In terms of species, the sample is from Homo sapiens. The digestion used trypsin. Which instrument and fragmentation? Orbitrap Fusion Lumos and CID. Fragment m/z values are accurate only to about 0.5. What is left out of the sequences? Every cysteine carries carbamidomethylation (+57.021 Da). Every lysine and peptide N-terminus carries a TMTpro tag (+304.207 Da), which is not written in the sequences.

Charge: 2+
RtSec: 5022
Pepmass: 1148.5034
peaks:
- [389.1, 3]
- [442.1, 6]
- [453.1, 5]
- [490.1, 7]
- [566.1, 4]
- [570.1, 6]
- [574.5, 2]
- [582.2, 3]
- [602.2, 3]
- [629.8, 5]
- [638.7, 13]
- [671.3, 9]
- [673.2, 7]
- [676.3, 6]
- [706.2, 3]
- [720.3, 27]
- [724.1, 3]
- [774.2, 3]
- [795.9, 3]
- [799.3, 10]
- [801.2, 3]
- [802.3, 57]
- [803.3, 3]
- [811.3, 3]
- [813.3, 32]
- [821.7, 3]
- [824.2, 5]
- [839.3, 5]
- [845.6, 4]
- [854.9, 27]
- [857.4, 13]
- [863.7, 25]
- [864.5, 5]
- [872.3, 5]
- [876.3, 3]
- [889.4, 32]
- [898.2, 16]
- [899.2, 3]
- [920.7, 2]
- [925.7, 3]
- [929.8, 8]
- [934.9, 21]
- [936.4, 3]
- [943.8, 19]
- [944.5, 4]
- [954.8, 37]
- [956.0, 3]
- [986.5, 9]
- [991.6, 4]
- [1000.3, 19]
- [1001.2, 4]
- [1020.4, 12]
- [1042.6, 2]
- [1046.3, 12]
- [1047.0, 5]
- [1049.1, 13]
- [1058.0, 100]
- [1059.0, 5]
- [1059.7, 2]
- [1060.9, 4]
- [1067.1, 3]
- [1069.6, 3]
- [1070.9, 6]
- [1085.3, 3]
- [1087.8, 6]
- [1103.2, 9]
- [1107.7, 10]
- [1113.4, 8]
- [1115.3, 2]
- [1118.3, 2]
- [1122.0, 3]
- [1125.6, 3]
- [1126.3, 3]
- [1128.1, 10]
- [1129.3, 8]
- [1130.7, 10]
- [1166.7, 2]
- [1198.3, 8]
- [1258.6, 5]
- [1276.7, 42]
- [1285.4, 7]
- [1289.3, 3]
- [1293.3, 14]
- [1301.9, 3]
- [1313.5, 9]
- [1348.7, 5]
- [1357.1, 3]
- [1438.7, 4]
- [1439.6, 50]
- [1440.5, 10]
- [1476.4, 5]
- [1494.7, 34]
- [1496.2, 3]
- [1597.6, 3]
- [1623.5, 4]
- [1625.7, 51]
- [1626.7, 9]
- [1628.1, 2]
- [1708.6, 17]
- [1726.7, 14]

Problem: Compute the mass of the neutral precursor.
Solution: Applying (m/z − 1.00728) × 2 yields 2294.992 Da.

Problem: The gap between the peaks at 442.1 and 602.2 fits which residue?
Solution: Observed 160.1, residue mass 160.0, matched to cysteine (C) with carbamidomethylation.

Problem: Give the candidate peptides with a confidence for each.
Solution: HCAEPFTEYWTCIDY (99%)

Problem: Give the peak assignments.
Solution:
- y4, 570.1
- y5 +T, 671.3
- y6 +W, 857.4
- y7 +Y, 1020.4
- y11, 1494.7
- y12 +E, 1623.5
- b1 +H, 442.1
- b2 +C, 602.2
- b3 +A, 673.2
- b4 +E, 802.3
- b6 +PF, 1046.3
- b8 +TE, 1276.7
- b8 2+, 638.7
- b9 +Y, 1439.6
- b9 2+, 720.3
- b10 +W, 1625.7
- b10 2+, 813.3
- b11 +T, 1726.7
- b11 2+, 863.7
- b12 2+ +C, 943.8
- b13 2+ +I, 1000.3
- b14 2+ +D, 1058.0
- y6-H2O, 839.3
- b8-H2O, 1258.6
- b11-H2O, 1708.6
- a4, 774.2
- b4 isotope, 803.3
- b9 isotope, 1440.5
- b10 isotope, 1626.7

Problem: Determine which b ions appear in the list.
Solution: b1, b2, b3, b4, b6, b8, b9, b10, b11, b12, b13 and b14.

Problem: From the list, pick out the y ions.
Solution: y4, y5, y6, y7, y11 and y12.

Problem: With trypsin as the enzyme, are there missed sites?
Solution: Missed cleavages: none.